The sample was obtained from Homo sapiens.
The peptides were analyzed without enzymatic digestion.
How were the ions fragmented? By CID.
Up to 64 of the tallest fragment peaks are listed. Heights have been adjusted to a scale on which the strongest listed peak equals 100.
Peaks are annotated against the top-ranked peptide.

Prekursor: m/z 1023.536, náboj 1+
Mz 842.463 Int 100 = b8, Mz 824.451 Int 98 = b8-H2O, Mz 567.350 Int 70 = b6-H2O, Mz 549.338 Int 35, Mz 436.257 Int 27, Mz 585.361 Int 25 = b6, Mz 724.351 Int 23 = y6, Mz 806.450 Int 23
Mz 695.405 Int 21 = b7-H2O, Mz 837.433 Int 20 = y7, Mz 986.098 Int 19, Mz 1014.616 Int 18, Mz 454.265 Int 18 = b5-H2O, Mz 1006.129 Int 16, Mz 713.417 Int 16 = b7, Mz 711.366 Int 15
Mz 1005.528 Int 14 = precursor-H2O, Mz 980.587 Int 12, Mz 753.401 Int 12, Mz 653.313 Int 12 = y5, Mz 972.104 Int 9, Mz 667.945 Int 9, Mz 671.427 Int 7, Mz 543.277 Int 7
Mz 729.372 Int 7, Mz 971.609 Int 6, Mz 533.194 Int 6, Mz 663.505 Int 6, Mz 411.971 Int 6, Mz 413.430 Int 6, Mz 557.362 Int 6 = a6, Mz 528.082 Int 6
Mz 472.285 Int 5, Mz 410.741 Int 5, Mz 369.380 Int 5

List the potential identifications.
1. SVIATIQEY 0.99

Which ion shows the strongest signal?
The peak at m/z 842.463 belongs to b8, i.e. the first 8 residues (SVIATIQE), charge 1+.